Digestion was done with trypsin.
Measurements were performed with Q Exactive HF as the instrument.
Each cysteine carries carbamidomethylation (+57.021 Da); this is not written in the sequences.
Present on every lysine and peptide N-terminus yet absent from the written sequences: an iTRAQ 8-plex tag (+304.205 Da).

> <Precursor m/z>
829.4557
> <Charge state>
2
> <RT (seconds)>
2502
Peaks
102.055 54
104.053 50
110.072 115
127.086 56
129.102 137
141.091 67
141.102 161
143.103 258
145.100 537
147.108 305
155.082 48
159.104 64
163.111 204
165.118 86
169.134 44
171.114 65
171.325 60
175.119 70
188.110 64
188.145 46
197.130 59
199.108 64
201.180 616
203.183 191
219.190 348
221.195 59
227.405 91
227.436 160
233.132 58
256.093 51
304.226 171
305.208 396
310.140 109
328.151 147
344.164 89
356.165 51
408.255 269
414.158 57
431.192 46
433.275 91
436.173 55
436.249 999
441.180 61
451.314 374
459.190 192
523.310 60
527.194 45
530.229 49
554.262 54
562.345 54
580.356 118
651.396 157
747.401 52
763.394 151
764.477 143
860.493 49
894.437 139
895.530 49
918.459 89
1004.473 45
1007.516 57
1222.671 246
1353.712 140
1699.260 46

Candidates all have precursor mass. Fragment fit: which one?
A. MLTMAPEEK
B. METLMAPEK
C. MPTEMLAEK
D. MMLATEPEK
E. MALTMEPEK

C; MPTEMLAEK. Per candidate, the matched b and y ions number 4 for A, 4 for B, 10 for C, 4 for D and 4 for E.

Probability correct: 99%
What each peak is:
m/z 451.314: y1+
m/z 580.356: y2+
m/z 651.396: y3+
m/z 764.477: y4+
m/z 895.530: y5+
m/z 1222.671: y8+
m/z 436.249: b1+
m/z 763.394: b4+
m/z 894.437: b5+
m/z 1007.516: b6+
m/z 562.345: y2-H2O+
m/z 408.255: a1+
m/z 310.140: internal-PTE-H2O
m/z 328.151: internal-PTE
m/z 459.190: internal-PTEM
m/z 102.055: imm. E
m/z 104.053: imm. M